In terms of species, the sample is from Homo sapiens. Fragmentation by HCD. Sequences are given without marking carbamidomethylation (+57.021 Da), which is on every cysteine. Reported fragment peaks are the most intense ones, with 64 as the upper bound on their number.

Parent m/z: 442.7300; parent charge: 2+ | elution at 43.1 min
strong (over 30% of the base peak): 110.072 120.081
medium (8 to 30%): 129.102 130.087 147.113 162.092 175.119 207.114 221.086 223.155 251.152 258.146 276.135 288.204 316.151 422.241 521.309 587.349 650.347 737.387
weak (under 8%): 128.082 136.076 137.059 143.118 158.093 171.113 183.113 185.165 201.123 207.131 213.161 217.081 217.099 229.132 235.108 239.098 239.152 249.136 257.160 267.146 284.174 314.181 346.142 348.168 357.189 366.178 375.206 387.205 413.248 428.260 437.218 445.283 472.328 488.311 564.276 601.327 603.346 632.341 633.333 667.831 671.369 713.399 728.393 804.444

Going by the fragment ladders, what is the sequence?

The precursor ion at m/z 442.7300 carries charge 2+, so its neutral mass is 883.445 Da.

Stepping through the y ions from the C-terminus, beginning from water plus a proton (19.018):
y1 147.113: +128.095 = K
y3 422.241: +275.128 = a mass that would fit F + Q, or K + M(+15.99)
y4 521.309: +99.068 = V
y5 650.347: +129.038 = E
y6 737.387: +87.040 = S
Taking the last y ion from MH+ leaves 147.07 = F

The steps fix FSEV<gap 275.128>K, where a mass stands for residues that they leave open.

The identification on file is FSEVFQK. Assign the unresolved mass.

275.128 Da is FQ, whose residues add up to 275.127.
The peptide's calculated mass is 883.444 Da.

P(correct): 99%
Fragment matches:
y1 +K 147.113
y3 +FQ 422.241
y4 +V 521.309
y5 +E 650.347
y6 +S 737.387
b2 +FS 235.108
y1-H2O 129.102
y1-NH3 130.087
y2-H2O 257.160
y2-NH3 258.146
y5-H2O 632.341
b2-H2O 217.099
b3-H2O 346.142
a2 207.114
int SE 217.081
int FQ 276.135
int SEV 316.151
int VFQ 375.206
imm F 120.081